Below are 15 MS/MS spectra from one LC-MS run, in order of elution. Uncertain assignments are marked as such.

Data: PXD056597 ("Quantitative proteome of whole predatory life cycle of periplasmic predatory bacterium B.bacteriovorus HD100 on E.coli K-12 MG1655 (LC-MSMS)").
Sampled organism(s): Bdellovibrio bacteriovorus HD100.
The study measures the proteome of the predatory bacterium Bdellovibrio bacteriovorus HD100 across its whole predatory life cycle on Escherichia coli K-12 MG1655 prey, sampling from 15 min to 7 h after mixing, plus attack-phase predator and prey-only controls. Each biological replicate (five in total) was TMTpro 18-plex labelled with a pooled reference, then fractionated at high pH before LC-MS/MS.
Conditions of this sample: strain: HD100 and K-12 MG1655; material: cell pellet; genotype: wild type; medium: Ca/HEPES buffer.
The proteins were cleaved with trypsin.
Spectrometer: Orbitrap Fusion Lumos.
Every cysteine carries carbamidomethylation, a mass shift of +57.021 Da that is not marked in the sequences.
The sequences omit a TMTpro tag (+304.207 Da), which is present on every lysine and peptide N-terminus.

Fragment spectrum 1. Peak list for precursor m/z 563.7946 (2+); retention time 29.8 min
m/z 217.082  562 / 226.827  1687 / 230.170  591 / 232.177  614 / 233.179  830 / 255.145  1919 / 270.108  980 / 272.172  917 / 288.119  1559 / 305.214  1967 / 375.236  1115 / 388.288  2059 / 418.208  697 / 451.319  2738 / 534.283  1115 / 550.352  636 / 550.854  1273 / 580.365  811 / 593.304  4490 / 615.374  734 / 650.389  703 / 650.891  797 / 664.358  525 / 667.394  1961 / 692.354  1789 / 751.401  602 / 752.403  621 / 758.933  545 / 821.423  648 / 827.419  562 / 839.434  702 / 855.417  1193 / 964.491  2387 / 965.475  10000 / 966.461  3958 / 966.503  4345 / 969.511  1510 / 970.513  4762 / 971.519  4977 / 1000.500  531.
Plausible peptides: {"NDSAYPR": 0.35, "other": 0.65}
Measured neutral mass: 1125.575 Da
Assignments: y2 at 272.172 | y5 at 593.304 | b2 at 534.283 | b4 at 692.354 | b5 at 855.417 | y2-NH3 at 255.145 | y3-NH3 at 418.208 | a4 at 664.358 | a5 at 827.419 | intact tag at 305.214

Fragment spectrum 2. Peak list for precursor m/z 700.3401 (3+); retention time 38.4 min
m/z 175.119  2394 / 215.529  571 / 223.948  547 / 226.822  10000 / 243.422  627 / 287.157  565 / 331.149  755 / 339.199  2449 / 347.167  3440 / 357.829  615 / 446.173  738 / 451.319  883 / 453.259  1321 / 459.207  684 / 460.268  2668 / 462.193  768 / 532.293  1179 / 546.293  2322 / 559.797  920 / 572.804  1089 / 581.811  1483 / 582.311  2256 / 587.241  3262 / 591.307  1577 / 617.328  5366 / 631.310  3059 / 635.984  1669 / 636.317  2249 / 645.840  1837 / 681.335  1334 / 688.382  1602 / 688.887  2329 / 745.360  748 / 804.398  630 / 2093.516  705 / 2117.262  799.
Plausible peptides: no confident match
Measured neutral mass: 2097.998 Da

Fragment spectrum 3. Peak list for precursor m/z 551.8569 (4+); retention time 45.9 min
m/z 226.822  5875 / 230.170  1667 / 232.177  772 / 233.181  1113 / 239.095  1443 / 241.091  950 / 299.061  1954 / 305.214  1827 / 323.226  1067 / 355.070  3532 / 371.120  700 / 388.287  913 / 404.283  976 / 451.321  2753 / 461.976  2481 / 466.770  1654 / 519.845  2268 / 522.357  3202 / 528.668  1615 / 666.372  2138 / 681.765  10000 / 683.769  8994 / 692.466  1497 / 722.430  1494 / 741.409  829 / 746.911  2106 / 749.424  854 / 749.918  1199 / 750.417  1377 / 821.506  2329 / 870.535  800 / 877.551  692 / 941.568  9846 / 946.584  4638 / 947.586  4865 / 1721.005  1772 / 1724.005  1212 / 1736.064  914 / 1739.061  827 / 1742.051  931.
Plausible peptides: {"VKKDEAVAK": 0.80, "other": 0.20}
Measured neutral mass: 2203.398 Da
Assignments: y1 at 451.321 | y2 at 522.357 | y4 at 692.466 | y5 at 821.506 | b1 at 404.283 | b4+++ at 461.976 | b6+++ at 528.668 | b8++ at 877.551 | intact tag at 305.214

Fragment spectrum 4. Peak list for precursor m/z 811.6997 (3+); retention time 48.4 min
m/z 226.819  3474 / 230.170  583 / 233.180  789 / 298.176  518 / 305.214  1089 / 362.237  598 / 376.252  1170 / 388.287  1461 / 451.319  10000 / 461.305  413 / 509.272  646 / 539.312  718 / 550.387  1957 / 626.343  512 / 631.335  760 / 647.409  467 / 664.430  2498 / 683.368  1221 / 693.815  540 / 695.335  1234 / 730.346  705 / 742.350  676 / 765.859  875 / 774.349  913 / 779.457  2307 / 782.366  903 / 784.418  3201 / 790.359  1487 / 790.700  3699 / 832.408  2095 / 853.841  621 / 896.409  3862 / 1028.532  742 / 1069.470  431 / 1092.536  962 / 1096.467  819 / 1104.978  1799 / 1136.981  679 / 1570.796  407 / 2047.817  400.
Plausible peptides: not identified
Measured neutral mass: 2432.077 Da

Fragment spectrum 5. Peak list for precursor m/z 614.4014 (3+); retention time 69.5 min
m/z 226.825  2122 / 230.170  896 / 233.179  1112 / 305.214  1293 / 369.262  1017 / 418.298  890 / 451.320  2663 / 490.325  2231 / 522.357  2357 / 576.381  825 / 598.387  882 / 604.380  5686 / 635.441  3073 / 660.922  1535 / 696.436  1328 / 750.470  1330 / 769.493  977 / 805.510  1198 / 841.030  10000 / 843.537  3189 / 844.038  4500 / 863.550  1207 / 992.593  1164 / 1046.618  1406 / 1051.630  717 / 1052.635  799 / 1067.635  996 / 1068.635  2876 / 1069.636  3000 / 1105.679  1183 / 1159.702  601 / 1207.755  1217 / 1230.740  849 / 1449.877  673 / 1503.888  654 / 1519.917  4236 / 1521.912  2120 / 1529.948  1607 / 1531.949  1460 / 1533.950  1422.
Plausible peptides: no peptide assigned
Measured neutral mass: 1840.182 Da

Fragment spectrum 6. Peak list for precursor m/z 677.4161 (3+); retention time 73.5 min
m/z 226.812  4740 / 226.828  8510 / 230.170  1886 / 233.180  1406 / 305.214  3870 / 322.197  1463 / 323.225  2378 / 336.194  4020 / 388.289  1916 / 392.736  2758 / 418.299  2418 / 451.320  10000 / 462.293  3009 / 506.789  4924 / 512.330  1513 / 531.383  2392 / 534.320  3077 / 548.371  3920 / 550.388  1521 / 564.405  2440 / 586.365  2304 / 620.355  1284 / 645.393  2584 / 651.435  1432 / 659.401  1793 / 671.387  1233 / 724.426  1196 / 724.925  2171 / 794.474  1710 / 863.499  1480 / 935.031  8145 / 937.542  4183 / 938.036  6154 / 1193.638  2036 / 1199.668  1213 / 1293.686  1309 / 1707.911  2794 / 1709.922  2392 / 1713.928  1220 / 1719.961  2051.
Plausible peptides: {"TQHLIDLNVQLK": 0.70, "other": 0.30}
Measured neutral mass: 2029.226 Da
Assignments: y1 at 451.320 | y2 at 564.405 | b2 at 534.320 | b3++ at 336.194 | b4++ at 392.736 | b6++ at 506.789 | b8++ at 620.355 | intact tag at 305.214

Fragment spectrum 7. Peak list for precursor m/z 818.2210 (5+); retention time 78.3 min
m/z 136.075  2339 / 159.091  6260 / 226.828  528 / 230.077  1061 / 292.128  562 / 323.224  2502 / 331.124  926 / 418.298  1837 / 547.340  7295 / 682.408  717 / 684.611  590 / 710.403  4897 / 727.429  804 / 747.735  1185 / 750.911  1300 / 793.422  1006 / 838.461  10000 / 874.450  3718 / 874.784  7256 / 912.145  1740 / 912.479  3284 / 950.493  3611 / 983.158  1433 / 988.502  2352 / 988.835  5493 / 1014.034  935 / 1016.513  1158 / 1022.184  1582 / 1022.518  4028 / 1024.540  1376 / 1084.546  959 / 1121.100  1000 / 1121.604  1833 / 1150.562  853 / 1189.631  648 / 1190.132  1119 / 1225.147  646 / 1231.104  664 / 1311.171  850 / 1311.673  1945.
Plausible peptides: unidentified
Measured neutral mass: 4086.069 Da

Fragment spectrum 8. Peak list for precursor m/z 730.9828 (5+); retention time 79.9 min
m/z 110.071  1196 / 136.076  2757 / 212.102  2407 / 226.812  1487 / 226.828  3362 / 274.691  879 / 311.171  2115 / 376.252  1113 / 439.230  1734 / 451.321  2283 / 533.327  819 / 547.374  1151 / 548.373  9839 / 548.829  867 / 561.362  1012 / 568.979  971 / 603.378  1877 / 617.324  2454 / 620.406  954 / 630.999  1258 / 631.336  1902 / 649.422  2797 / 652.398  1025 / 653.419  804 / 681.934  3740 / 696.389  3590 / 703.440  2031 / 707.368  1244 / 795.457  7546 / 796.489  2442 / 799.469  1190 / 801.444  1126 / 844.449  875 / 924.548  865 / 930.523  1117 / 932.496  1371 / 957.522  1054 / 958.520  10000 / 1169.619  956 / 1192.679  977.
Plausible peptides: unassigned
Measured neutral mass: 3649.878 Da
Part of the spectrum fits: DIYVYPNVQFTPK [z=3] - y1 at 451.321 | b2 at 533.327 | y2 at 548.373 | y3 at 649.422 | b3 at 696.389 | b4 at 795.457 | y4 at 796.489 | y5 at 924.548 | b5 at 958.520 | b7 at 1169.619

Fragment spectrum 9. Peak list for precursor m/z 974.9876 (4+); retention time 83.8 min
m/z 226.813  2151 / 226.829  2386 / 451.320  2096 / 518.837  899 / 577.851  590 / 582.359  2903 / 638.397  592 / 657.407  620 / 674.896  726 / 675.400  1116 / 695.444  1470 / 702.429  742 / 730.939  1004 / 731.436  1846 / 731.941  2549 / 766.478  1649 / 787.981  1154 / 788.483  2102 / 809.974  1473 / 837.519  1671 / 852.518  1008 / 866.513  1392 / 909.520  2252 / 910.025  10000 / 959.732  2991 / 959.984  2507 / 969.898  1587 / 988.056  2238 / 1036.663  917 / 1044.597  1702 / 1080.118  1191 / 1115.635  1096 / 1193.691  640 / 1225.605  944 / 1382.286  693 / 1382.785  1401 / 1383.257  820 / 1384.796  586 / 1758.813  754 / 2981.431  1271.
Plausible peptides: none found
Measured neutral mass: 3895.921 Da

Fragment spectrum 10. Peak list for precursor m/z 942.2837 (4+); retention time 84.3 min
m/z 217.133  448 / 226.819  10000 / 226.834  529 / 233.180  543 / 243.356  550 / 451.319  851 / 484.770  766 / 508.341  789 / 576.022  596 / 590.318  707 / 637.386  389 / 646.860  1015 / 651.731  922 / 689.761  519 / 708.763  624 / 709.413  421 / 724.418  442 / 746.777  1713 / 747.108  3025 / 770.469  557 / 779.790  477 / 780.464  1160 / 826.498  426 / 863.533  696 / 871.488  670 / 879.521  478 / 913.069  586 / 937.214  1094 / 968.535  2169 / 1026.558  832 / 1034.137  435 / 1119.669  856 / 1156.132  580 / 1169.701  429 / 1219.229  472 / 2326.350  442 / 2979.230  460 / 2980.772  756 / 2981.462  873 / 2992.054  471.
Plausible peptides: none found
Measured neutral mass: 3765.106 Da

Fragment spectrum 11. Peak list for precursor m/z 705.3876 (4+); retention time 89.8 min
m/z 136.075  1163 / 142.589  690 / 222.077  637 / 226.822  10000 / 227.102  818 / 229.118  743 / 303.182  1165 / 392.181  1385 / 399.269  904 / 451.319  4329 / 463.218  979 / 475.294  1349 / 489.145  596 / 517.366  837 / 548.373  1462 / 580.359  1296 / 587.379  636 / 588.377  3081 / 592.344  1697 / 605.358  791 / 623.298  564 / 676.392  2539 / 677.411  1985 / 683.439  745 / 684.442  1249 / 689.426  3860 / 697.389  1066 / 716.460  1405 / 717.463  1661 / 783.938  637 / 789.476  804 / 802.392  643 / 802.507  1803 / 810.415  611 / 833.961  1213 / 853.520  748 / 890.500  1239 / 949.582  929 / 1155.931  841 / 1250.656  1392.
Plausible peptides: no reliable match
Measured neutral mass: 2817.521 Da

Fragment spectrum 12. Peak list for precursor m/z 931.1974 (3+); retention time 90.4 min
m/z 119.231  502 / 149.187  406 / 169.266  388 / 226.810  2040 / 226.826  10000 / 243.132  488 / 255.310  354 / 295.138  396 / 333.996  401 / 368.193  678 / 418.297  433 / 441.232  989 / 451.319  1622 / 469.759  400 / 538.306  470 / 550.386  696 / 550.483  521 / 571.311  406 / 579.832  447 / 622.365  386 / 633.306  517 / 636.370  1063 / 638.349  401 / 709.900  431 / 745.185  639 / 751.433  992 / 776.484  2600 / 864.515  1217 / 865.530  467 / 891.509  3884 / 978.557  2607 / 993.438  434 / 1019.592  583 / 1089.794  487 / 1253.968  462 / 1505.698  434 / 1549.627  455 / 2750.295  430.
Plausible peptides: {"MTTLLNPTIELIEQNPEVK": 0.90}
Error: +0.2 ppm
Explained intensity: 28%
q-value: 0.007
Measured neutral mass: 2790.570 Da
Assignments: y1 at 451.319 | y2 at 550.386 | y4 at 776.484 | b3 at 638.349 | b4 at 751.433 | b5 at 864.515 | b6 at 978.557 | int. PTIE at 441.232

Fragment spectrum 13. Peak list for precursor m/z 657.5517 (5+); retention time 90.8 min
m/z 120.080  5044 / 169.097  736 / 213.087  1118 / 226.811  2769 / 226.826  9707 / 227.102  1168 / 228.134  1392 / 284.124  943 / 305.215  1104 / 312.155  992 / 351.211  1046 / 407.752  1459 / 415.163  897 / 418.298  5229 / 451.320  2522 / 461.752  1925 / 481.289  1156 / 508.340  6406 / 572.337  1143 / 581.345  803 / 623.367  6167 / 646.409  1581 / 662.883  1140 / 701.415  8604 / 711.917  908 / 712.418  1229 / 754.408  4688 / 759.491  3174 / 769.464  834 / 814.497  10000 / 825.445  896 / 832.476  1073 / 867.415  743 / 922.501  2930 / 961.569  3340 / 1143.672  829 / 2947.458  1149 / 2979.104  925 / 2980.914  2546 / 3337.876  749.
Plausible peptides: {"LPGELFISMAPDVGTSTNLNPAMDGK": 0.90}
Error: +2.9 ppm
Explained intensity: 65%
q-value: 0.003
Measured neutral mass: 3282.722 Da
Assignments: y1 at 451.320 | y2 at 508.340 | y3 at 623.367 | y4 at 754.408 | y5 at 825.445 | y6 at 922.501 | y6++ at 461.752 | b1 at 418.298 | b4 at 701.415 | b5 at 814.497 | b6 at 961.569 | b8-H2O at 1143.672 | int. AP at 169.097 | int. PD at 213.087 | int. NL at 228.134 | int. PGE at 284.124 | int. PDV at 312.155 | int. MAPD at 415.163 | immonium F at 120.080 | intact tag at 305.215

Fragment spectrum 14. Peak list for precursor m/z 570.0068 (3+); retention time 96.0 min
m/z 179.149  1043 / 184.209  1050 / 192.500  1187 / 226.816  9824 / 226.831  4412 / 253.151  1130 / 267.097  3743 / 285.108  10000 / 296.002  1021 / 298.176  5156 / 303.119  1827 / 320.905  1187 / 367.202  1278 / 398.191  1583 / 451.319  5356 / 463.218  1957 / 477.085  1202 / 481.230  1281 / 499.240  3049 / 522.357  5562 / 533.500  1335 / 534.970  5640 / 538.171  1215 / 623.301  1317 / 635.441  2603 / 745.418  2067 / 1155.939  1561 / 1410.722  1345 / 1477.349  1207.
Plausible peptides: no reliable match
Measured neutral mass: 1706.999 Da

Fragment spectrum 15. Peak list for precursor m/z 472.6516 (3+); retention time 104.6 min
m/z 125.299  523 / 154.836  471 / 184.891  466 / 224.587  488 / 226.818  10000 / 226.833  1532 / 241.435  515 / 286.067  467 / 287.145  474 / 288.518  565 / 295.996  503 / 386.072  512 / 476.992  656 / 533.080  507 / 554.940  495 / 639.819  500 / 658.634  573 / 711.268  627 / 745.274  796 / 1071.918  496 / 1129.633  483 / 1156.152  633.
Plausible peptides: unknown
Measured neutral mass: 1414.933 Da